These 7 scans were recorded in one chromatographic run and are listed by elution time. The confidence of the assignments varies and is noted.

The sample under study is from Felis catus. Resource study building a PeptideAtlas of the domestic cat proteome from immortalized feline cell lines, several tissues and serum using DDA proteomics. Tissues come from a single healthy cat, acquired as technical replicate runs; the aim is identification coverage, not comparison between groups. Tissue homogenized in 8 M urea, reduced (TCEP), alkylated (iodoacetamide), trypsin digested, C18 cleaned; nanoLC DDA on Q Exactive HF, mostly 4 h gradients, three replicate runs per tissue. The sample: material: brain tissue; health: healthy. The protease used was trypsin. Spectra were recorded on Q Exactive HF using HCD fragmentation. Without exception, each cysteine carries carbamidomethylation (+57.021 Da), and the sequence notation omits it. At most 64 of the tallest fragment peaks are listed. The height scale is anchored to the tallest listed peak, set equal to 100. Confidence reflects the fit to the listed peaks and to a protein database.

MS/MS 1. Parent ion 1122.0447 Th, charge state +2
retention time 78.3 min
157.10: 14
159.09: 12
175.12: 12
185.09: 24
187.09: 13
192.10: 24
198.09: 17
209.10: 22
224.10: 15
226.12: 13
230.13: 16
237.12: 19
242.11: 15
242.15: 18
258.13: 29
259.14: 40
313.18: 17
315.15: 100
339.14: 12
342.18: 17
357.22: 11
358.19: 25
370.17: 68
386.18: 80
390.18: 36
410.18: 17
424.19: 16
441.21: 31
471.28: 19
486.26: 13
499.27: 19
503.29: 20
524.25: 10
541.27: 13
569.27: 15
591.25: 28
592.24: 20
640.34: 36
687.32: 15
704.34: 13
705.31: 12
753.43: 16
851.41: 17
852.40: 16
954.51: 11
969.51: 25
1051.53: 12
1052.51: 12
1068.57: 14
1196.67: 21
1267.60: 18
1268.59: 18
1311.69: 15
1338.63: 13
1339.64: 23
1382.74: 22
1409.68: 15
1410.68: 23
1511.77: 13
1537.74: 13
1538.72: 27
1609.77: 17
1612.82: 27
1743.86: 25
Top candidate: unassigned

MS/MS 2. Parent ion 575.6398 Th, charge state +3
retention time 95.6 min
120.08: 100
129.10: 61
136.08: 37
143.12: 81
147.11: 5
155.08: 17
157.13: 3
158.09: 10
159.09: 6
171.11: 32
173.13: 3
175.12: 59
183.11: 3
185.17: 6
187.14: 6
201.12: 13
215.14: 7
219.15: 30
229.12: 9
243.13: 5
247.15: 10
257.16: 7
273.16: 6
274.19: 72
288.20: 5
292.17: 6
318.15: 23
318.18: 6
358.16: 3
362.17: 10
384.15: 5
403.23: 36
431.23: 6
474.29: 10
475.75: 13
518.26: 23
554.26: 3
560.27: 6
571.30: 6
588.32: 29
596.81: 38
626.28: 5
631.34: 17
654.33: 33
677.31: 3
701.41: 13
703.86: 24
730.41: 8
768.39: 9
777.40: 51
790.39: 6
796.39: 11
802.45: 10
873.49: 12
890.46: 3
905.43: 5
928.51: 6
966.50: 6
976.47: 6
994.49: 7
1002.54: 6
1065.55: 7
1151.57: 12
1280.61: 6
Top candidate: YKPGYLEATLNWLR with an M+1 precursor
Match probability: 99%
Also possible: -
PTMs: none
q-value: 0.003
Labelled peaks: {"y1 +R": 175.12, "y2 +L": 288.20, "y3 +W": 474.29, "y4 +N": 588.32, "y5 +L": 701.41, "y6 +T": 802.45, "y7 +A": 873.49, "y8 +E": 1002.54, "b2 +YK": 292.17, "y1-NH3": 158.09, "y4-NH3": 571.30, "y10-NH3++": 631.34, "b8-NH3": 905.43, "int. PGY": 318.15, "int. PGYL": 431.23, "int. PGYLE": 560.27, "imm. Y": 136.08, "imm. W": 159.09}

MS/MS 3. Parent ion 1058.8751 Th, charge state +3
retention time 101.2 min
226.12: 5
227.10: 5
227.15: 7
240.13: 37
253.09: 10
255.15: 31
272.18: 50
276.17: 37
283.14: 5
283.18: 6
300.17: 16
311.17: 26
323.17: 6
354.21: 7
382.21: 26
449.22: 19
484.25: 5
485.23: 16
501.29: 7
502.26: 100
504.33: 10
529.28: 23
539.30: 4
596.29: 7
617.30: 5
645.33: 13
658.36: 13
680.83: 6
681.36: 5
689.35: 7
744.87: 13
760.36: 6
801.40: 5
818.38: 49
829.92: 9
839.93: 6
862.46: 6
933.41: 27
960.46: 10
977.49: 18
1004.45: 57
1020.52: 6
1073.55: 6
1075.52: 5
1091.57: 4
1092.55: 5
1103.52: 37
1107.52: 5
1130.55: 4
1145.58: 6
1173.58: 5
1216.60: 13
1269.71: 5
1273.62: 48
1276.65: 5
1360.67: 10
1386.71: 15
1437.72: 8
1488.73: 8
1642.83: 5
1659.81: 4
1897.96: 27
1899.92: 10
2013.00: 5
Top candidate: WLPAAAAFPVHDPASGAQLGLVADCGVPETR with an M+1 precursor
Match probability: 99%
Also possible: -
PTMs: only the fixed ones
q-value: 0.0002
Labelled peaks: {"y2 +TR": 276.17, "y4 +PE": 502.26, "y6 +GV": 658.36, "y7 +C": 818.38, "y8 +D": 933.41, "y9 +A": 1004.45, "y10 +V": 1103.52, "y11 +L": 1216.60, "y12 +G": 1273.62, "y13 +L": 1386.71, "y16 +GAQ": 1642.83, "y19 +PAS": 1897.96, "y21++ +HD": 1075.52, "y23++ +PV": 1173.58, "y29++": 1437.72, "b2 +WL": 300.17, "b5 +PAA": 539.30, "b12": 1276.65, "y4-H2O": 484.25, "y4-NH3": 485.23, "a2": 272.18, "int. PE": 227.10, "int. PAA": 240.13, "int. HD": 253.09, "int. PAAA": 311.17, "int. PAAAA": 382.21, "int. PVHD": 449.22, "int. PAAAAF": 529.28, "int. PVHDPA": 617.30}

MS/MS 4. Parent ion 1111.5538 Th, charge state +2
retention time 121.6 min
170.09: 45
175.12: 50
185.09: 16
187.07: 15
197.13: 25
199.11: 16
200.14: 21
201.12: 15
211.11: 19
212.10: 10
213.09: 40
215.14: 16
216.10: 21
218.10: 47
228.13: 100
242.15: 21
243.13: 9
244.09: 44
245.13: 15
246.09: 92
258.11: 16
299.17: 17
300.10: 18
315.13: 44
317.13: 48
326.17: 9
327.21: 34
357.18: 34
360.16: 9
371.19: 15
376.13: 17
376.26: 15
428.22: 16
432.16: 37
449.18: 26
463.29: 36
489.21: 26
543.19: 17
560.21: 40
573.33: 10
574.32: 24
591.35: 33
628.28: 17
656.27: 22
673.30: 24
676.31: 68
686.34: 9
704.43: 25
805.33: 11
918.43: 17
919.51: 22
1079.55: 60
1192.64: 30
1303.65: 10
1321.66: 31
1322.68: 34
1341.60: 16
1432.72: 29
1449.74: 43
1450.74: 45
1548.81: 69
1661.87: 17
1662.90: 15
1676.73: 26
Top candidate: NMADQIVQEICSQIQSTKK with an M+1 precursor
Match probability: 99%
Also possible: -
PTMs: only the fixed ones
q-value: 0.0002
Labelled peaks: {"y3 +TKK": 376.26, "y4 +S": 463.29, "y5 +Q": 591.35, "y6 +I": 704.43, "y9 +CSQ": 1079.55, "y10 +I": 1192.64, "y12 +QE": 1449.74, "y13 +V": 1548.81, "b2 +NM": 246.09, "b3 +A": 317.13, "b4 +D": 432.16, "b5 +Q": 560.21, "b6 +I": 673.30, "y5-H2O": 573.33, "y5-NH3": 574.32, "y12-NH3": 1432.72, "b3-NH3": 300.10, "b5-NH3": 543.19, "b6-NH3": 656.27, "a2": 218.10, "int. AD": 187.07, "int. VQ-CO": 200.14, "int. EI-CO": 215.14, "int. SQ": 216.10, "int. VQ": 228.13, "int. QI": 242.15, "int. EI": 243.13, "int. DQ": 244.09, "int. QE": 258.11, "int. ADQ": 315.13, "int. DQI": 357.18, "int. QEI": 371.19, "int. CSQ": 376.13, "int. ADQI": 428.22, "y12 isotope": 1450.74}

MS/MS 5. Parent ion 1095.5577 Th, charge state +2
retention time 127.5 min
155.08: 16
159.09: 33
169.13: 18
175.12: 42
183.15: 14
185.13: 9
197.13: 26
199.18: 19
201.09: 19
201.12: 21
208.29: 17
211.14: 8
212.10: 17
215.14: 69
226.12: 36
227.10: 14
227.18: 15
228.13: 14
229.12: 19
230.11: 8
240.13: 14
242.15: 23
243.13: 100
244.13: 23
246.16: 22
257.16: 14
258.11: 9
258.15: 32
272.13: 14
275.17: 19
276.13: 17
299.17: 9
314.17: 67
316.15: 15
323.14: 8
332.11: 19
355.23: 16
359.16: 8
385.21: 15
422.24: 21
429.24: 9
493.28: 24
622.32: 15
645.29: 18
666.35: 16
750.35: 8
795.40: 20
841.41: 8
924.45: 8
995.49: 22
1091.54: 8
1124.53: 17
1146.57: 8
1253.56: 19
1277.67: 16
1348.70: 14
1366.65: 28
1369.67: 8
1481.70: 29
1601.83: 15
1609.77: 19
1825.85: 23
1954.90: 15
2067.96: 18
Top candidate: GATDDKGPVAGWLN(deam)ALEAFQK with an M+1 precursor
Match probability: 90%
Also possible: -
PTMs: deamidation on N14
Labelled peaks: {"y2 +QK": 275.17, "y3 +F": 422.24, "y4 +A": 493.28, "y5 +E": 622.32, "y11": 1277.67, "y12 +A": 1348.70, "y15 +GPV": 1601.83, "b3 +GAT": 230.11, "b7": 645.29, "b9 +PV": 841.41, "y2-H2O": 257.16, "y2-NH3": 258.15, "b3-H2O": 212.10, "int. VAG": 228.13, "int. ALE": 314.17, "int. TDD": 332.11, "int. DDK": 359.16, "int. ALEA": 385.21, "imm. W": 159.09}

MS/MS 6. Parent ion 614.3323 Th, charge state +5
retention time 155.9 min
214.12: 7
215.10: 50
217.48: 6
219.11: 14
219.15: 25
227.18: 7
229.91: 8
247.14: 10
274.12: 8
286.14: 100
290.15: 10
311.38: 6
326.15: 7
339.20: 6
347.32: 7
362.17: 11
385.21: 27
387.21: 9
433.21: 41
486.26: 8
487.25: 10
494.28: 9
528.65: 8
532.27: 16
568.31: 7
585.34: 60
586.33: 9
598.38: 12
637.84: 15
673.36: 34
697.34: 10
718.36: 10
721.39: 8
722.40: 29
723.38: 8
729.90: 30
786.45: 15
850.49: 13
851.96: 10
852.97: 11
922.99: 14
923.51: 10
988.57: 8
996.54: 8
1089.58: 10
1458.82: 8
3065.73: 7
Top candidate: VDAVFVGTGDLFAAMLLAWTHKHPNNLK with an M+2 precursor
Match probability: 99%
Also possible: -
PTMs: none
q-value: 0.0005
Labelled peaks: {"y5": 585.34, "y6 +H": 722.40, "y7 +K": 850.49, "y8++ +H": 494.28, "y10++ +WT": 637.84, "y11++ +A": 673.36, "y12 +L": 1458.82, "y12++": 729.90, "y13++ +L": 786.45, "y14++ +M": 851.96, "y14+++": 568.31, "y16++ +AA": 922.99, "y17++ +F": 996.54, "b2 +VD": 215.10, "b3 +A": 286.14, "b4 +V": 385.21, "b5 +F": 532.27, "y12-NH3++": 721.39, "int. FA": 219.11, "int. VF-CO": 219.15, "int. VF": 247.14, "int. FAA": 290.15, "int. PNN": 326.15, "int. AAML": 387.21, "int. DAVF": 433.21}

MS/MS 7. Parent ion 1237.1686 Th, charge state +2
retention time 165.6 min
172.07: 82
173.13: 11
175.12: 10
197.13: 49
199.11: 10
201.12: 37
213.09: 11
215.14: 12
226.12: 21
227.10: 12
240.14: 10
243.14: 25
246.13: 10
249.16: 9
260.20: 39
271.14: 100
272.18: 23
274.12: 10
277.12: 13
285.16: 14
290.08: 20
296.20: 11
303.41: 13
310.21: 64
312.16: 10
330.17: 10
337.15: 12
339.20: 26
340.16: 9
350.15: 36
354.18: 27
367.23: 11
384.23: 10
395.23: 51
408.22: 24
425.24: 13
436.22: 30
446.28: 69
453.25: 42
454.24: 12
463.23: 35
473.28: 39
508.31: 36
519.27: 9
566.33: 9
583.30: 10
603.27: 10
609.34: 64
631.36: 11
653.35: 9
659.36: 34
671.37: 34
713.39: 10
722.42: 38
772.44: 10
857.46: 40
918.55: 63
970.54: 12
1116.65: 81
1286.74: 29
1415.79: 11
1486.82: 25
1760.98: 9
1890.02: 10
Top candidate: GNVLSLECIAEGLPTPVIYWIK with an M+1 precursor
Match probability: 99%
Also possible: -
PTMs: only the fixed ones
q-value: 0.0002
Labelled peaks: {"y2 +IK": 260.20, "y3 +W": 446.28, "y4 +Y": 609.34, "y5 +I": 722.42, "y7 +PV": 918.55, "y9 +PT": 1116.65, "y11 +GL": 1286.74, "y12 +E": 1415.79, "y13 +A": 1486.82, "b2 +GN": 172.07, "b3 +V": 271.14, "b4 +L": 384.23, "b7 +SLE": 713.39, "b5-H2O": 453.25, "b6-H2O": 566.33, "a3": 243.14, "int. LS-CO": 173.13, "int. PV": 197.13, "int. PT": 199.11, "int. LS": 201.12, "int. CI-CO": 246.13, "int. CI": 274.12, "int. PVI": 310.21, "int. SLE-H2O": 312.16, "int. SLE": 330.17, "int. YW": 350.15, "int. PTPV": 395.23, "int. IYW": 463.23, "int. PVIY": 473.28, "int. PTPVI": 508.31, "int. PVIYW": 659.36, "int. PTPVIY": 671.37, "int. PVIYWI": 772.44}